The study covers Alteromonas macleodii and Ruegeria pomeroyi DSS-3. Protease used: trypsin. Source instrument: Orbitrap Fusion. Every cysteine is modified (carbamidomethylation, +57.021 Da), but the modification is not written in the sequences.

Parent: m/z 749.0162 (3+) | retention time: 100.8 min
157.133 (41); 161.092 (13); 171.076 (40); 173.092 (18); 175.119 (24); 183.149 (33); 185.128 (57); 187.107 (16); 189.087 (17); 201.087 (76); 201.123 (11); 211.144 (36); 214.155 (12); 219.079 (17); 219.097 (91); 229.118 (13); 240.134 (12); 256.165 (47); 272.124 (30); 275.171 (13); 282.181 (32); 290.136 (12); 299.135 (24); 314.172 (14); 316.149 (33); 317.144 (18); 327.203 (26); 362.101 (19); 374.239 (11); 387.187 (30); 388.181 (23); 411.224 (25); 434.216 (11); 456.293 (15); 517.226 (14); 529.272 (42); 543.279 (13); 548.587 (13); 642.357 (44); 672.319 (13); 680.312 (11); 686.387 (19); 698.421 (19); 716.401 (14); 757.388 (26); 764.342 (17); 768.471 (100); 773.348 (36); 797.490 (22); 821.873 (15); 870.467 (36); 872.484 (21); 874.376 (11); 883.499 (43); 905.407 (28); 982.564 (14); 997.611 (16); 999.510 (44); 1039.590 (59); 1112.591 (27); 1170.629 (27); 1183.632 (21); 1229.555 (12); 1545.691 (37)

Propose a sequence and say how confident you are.
1. STQAEEEVEKLDADPLAEAAE (99%)

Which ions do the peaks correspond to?
219.097 y2, 290.136 y3, 189.087 b2, 317.144 b3, 388.181 b4, 517.226 b5, 874.376 b8, 680.312 b12(2+), 1545.691 b14, 773.348 b14(2+), 821.873 b15(2+), 201.087 y2-H2O, 272.124 y3-H2O, 171.076 b2-H2O, 299.135 b3-H2O, 764.342 b14-H2O(2+), 161.092 a2, 282.181 internal PLA, 314.172 internal LAE, 411.224 internal PLAE
Likely co-fragmented peptide: ALAAMGVDPVQGVLR, 2+, precursor 748.91. Ions: 175.119 y1, 185.128 b2, 256.165 b3, 327.203 b4, 768.471 y7, 883.499 y8, 982.564 y9, 1039.590 y10, 1170.629 y11